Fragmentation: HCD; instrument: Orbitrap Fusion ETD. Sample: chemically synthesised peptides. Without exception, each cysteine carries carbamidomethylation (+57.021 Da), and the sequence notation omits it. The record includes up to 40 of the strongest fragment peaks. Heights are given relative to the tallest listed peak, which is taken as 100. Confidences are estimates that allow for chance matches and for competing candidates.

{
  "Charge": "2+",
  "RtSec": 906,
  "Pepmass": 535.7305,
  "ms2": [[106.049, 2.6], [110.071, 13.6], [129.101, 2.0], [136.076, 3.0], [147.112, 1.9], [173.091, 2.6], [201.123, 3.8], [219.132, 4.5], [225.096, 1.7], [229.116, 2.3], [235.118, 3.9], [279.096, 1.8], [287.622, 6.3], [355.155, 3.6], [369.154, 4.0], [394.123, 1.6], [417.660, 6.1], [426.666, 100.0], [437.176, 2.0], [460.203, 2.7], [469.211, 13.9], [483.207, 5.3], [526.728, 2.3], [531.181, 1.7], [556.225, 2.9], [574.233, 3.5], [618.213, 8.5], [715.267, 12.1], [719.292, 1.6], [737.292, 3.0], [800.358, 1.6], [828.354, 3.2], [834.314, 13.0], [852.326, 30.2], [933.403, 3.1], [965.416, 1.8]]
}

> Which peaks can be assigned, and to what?
y1 +S at 106.049, y2 +I at 219.132, y8 at 933.403, b2 +HP at 235.118, b5 +SHD at 574.233, b5^2 at 287.622, b6 +Y at 737.292, b6^2 at 369.154, b7 +D at 852.326, b7^2 at 426.666, b8 +I at 965.416, b8^2 at 483.207, y2-H2O at 201.123, b5-H2O at 556.225, b6-H2O at 719.292, b7-H2O at 834.314, b7-H2O^2 at 417.660, parent-H2O^2 at 526.728, internal SH at 225.096, internal DI at 229.116, internal DY at 279.096, internal DYD at 394.123, internal PSHD at 437.176, internal HDYD at 531.181, internal PSHDYD at 715.267, Imm-H at 110.071, Imm-Y at 136.076

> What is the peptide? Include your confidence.
HPSHDYDIS
Match probability: 99%

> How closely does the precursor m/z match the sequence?
The calculated value is m/z 535.7305, and the resulting error is 0.0 ppm.